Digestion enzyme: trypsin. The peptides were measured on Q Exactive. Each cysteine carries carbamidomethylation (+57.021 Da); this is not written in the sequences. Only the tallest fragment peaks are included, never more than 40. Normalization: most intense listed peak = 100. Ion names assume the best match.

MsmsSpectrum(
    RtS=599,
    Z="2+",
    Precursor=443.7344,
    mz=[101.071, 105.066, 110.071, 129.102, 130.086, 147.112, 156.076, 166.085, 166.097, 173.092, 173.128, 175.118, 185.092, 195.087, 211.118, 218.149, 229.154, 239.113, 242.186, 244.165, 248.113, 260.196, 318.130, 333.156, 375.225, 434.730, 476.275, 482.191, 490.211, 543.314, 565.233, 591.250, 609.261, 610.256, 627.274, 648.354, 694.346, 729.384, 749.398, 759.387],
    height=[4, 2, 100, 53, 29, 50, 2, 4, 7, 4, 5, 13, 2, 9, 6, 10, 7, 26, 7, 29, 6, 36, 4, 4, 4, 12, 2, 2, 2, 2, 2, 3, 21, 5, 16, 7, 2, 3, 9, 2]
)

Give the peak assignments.
110.071 [Imm-H]; 129.102 [y1-H2O]; 147.112 [y1]; 260.196 [y2]; 130.086 [y1-NH3]; 239.113 [b2]; 609.261 [b6-H2O]; 627.274 [b6]; 434.730 [prec-H2O(2+)]; 749.398 [y7]; 242.186 [y2-H2O]; 648.354 [y6]; 211.118 [a2]; 375.225 [y3]; 318.130 [TTD internal]; 173.092 [TA internal]; 476.275 [y4]

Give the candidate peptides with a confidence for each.
HTATTDLK
Confidence: 0.99
Lower-ranked matches: -

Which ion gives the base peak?
m/z 110.071 is labelled Imm-H, which refers to the immonium ion of histidine.

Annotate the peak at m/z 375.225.
Ion: y3. m/z: 375.225. Corresponds to the last 3 residues (DLK), charge 1+.

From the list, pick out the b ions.
b2 and b6.